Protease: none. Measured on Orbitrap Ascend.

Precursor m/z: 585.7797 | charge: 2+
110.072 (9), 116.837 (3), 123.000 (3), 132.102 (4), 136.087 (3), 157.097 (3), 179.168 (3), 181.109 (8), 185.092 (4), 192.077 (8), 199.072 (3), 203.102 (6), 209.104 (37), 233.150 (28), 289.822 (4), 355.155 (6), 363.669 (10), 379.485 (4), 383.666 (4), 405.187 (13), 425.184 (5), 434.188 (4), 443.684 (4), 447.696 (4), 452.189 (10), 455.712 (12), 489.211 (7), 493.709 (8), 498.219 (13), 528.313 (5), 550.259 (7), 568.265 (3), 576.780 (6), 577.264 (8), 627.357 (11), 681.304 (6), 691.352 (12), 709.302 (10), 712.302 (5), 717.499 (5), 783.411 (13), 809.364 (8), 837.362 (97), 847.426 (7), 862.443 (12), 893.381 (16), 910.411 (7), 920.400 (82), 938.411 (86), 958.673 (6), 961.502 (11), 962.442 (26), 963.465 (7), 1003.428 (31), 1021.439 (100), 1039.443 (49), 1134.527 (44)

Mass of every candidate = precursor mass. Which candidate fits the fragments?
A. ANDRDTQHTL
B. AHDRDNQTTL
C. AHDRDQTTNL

The answer is B. Number of matched b and y ions: 5 for A, 11 for B and 6 for C.

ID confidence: 99%
Marked peaks:
b9-H2O 1021.439
b7 837.362
b8 938.411
b8-H2O 920.400
b9 1039.443
b2 209.104
y2 233.150
y8 962.442
b6 709.302
Imm-H 110.072
a7 809.364
prec-NH3++ 577.264
a2 181.109
y9++ 550.259
y7 847.426
a8 910.411
prec-H2O++ 576.780
b6++ 355.155
TT internal 203.102
a6 681.304
y1 132.102
TT-H2O internal 185.092